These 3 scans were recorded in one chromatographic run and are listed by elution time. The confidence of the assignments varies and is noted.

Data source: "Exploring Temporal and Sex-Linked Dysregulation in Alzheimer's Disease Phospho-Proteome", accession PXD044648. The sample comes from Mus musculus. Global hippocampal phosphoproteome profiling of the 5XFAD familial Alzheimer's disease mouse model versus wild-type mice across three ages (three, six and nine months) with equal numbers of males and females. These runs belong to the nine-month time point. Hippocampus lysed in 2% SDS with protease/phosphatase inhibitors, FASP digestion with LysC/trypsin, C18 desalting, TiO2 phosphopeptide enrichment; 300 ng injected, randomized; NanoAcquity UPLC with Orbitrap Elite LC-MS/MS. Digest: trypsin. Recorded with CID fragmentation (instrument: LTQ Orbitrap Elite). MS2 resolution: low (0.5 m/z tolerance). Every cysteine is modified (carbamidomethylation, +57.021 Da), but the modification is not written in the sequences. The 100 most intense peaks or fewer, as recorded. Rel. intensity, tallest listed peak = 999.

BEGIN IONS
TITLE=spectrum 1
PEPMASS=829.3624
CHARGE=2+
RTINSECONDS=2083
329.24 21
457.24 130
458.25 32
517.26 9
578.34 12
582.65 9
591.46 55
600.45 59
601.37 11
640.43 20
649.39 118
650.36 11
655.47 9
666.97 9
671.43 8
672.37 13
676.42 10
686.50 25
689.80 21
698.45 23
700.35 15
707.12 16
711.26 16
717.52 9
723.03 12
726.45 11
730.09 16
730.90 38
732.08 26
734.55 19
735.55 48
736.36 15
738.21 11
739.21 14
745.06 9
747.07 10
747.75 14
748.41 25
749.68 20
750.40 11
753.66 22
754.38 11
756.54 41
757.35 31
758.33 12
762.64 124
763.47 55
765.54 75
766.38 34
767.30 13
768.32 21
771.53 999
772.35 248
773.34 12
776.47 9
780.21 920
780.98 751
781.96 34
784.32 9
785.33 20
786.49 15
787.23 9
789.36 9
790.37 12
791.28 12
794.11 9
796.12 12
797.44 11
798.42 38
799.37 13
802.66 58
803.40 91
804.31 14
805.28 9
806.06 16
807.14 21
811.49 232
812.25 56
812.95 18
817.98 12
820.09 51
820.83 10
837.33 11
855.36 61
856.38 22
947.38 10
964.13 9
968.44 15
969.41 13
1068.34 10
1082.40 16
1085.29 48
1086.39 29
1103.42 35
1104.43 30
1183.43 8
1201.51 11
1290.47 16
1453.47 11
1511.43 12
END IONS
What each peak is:
y4: 457.24
y7: 798.42
y8: 855.36
y12^2: 649.39
y14^2: 735.55
b8: 803.40
y12-H3PO4^2: 600.45
y14-H3PO4^2: 686.50
b12-H3PO4: 1103.42
precursor-H3PO4^2: 780.21
y4 13C: 458.25
y7 13C: 799.37
b8 13C: 804.31
y8 13C: 856.38
b12-H3PO4 13C: 1104.43
Candidates, best first:
1. STGDSQNLGSSS(ph)PGRK - 90%
2. STGDSQNLGSS(ph)SPGRK - 5%
Too few site-determining ions to place the modification firmly.
Theoretical neutral mass: 1656.7105 Da
Backbone bonds with an ion: 5 of 15
Protein's organism: Mus musculus
Observed mass: 1656.710 Da
Stretches of unproven order: S1-T2, G3-D4, S5-L8, S10-S12, P13-K16

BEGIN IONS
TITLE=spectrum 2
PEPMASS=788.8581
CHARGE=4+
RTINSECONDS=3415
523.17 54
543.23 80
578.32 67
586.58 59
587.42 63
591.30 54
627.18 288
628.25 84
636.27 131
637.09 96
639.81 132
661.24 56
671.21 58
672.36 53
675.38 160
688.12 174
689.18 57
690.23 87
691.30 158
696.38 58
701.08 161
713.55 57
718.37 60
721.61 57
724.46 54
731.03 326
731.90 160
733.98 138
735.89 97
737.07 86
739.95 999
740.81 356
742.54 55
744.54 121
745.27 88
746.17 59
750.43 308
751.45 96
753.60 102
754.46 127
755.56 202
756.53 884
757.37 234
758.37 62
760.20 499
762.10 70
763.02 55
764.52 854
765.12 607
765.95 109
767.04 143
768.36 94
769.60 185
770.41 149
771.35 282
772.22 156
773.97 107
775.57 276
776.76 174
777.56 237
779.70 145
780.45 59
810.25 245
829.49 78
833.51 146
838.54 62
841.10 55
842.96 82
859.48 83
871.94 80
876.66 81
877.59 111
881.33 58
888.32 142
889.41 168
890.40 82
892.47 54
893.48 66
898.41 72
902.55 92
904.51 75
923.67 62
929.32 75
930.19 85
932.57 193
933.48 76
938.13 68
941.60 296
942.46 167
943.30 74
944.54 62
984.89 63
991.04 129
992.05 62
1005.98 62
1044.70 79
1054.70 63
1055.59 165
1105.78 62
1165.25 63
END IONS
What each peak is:
y5: 627.18
y15^2: 833.51
y17^2: 941.60
y18^2: 991.04
b15^2: 701.08
b16^2: 744.54
b19^2: 902.55
y20-H3PO4^2: 1005.98
b25-H3PO4^2: 1165.25
precursor-H3PO4^4: 764.52
y5 13C: 628.25
Candidates, best first:
1. KAEGATLSNATGAVESTSQAGDRGS(ph)VSSYDR - 50%
2. KAEGATLSNATGAVESTSQAGDRGSVS(ph)SYDR - 25%
3. KAEGATLSNATGAVESTSQAGDRGSVSS(ph)YDR - 20%
Too few site-determining ions to place the modification firmly.
Protein's organism: Mus musculus
Observed mass: 3151.403 Da

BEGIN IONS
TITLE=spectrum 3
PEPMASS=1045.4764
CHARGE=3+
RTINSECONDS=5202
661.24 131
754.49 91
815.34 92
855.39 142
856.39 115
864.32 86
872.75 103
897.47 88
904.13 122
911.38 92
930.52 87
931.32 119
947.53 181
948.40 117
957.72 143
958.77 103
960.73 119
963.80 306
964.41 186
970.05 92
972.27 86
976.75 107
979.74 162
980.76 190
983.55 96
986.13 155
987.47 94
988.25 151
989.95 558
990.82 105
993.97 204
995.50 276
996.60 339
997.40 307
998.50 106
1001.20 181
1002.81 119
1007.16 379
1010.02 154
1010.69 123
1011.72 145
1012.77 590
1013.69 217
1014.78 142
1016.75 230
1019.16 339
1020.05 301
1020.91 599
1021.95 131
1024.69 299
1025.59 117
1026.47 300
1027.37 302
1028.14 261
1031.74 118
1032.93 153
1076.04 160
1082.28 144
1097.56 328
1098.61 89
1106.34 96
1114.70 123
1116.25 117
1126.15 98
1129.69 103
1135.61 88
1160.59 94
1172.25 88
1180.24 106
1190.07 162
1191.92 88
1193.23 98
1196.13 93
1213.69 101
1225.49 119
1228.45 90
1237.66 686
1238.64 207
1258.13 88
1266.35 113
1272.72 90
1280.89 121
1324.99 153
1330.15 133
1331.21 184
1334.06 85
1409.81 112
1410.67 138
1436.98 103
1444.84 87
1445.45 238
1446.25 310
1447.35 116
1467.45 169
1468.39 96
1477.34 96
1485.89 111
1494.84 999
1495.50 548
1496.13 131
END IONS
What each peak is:
y9: 983.55
y14: 1467.45
y19^2: 1019.16
y20^2: 1076.04
y23^2: 1237.66
b6: 661.24
b8: 855.39
b10: 1097.56
b26^2: 1409.81
b28^2: 1494.84
precursor-H3PO4^3: 1012.77
b10 13C: 1098.61
y14 13C: 1468.39
Candidates, best first:
1. IEPFSSPPELPDVMKPQDSGGS(ph)ANEQAVQ - 60%
2. IEPFSSPPELPDVMKPQDS(ph)GGSANEQAVQ - 25%
3. another sequence or form - 15%
Too few site-determining ions to place the modification firmly.
Protein's organism: Mus musculus
Observed mass: 3133.407 Da